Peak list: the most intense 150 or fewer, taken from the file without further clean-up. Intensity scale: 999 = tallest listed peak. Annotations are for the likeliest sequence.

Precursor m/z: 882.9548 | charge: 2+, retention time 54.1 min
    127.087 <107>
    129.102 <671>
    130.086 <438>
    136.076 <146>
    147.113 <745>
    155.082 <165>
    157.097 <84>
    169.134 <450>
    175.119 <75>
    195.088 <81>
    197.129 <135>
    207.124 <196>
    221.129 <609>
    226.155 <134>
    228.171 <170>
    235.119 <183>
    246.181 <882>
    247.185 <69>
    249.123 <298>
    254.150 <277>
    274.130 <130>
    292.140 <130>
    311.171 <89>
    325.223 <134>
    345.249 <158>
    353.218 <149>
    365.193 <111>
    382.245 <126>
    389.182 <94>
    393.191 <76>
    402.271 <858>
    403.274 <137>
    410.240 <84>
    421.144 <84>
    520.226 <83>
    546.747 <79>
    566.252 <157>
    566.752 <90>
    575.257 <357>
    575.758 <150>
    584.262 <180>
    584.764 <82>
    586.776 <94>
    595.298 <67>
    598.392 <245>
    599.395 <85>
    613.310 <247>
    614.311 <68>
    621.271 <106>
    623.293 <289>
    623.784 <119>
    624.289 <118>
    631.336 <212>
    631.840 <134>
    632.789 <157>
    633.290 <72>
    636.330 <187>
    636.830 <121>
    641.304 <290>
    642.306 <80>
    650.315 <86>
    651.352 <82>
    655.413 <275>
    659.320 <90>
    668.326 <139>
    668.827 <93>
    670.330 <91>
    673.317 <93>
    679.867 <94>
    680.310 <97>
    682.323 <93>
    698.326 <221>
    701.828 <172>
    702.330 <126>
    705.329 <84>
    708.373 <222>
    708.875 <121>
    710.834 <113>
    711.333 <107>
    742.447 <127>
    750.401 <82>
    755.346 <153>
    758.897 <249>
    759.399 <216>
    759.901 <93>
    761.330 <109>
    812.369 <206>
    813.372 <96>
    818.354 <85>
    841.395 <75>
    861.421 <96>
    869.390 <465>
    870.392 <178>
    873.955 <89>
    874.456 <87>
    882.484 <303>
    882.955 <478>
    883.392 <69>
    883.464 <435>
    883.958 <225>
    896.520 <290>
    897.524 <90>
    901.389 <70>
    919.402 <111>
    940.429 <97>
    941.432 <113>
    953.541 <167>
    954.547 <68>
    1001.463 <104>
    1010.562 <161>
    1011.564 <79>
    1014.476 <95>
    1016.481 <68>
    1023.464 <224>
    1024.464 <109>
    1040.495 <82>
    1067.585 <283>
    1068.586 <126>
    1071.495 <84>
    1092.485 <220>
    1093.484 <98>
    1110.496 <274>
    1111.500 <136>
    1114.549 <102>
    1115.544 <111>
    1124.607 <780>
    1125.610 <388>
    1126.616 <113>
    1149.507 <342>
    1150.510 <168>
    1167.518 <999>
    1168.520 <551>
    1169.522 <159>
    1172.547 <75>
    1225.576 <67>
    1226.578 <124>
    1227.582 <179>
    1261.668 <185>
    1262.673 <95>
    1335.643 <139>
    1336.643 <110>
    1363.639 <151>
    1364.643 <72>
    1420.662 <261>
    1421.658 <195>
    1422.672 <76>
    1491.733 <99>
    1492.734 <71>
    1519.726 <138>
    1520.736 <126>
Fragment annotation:
1167.518,b14
246.181,y2
402.271,y4
1124.607,y14
147.113,y1
129.102,y1-H2O
221.129,a2
1168.520,b14 M+1
882.955,parent^2
869.390,b10
169.134,internal PV-CO
130.086,y1-NH3
883.464,parent^2 M+1
1125.610,y14 M+1
575.257,b14-H2O^2
1149.507,b14-H2O
249.123,b2
896.520,y10
641.304,b6
623.293,b6-H2O
1067.585,y13
254.150,internal GPV
655.413,y7
1110.496,b13
1420.662,b17
758.897,y18^2
613.310,a6
598.392,y6
883.958,parent^2 M+2
1023.464,b12
708.373,y17^2
698.326,b7
1092.485,b13-H2O
759.399,y18^2 M+1
631.336,y15^2
812.369,b9
207.124,internal PH-CO
1421.658,b17 M+1
1261.668,y15
235.119,internal PH
584.262,b14^2
870.392,b10 M+1
701.828,b17-H2O^2
228.171,y2-H2O
1150.510,b14-H2O M+1
953.541,y11
155.082,internal GP
1010.562,y12
1169.522,b14 M+2
345.249,y3
632.789,b15^2
755.346,b8
1363.639,b16
575.758,b14-H2O^2 M+1
353.218,internal PVGV
1335.643,a16
1519.726,b18
403.274,y4 M+1
1111.500,b13 M+1
197.129,internal PV
631.840,y15^2 M+1
292.140,internal GPH
742.447,y8
1068.586,y13 M+1
1520.736,b18 M+1
702.330,b17-H2O^2 M+1
708.875,y17^2 M+1
623.784,b15-H2O^2
624.289,b15-H2O^2 M+1
710.834,b17^2
1126.616,y14 M+2
1336.643,a16 M+1
1024.464,b12 M+1
711.333,b17^2 M+1
127.087,internal GP-CO
1491.733,a18
1093.484,b13-H2O M+1
680.310,b7-H2O
813.372,b9 M+1
1262.673,y15 M+1
389.182,b4-H2O
679.867,y16^2
673.317,b16-H2O^2
682.323,b16^2
759.901,y18^2 M+2
670.330,a7
897.524,y10 M+1
873.955,parent-H2O^2
311.171,internal GPVG
874.456,parent-H2O^2 M+1
599.395,y6 M+1
157.097,internal VG
584.764,b14^2 M+1
195.088,internal HG
642.306,b6 M+1
546.747,b13-H2O^2
1011.564,y12 M+1
393.191,internal TGPH
1422.672,b17 M+2
841.395,a10
1364.643,b16 M+1
633.290,b15^2 M+1
1492.734,a18 M+1
247.185,y2 M+1
954.547,y11 M+1
614.311,a6 M+1
What it could be:
#1 TFTGPHGGGGPGSGPVGVVK (99%)
Molecular formula: C78H121N23O24; Mass error: -0.2 ppm; Share of listed intensity explained: 83%; Species: Staphylococcus aureus; Observed mass: 1763.895 Da; Order not shown by the fragments: T1-F2, P11-G12

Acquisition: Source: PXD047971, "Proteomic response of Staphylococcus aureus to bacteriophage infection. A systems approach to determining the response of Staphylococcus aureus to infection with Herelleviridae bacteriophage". The biological material was derived from Staphylococcus aureus. Proteins were digested with trypsin. Instrument = Q Exactive HF.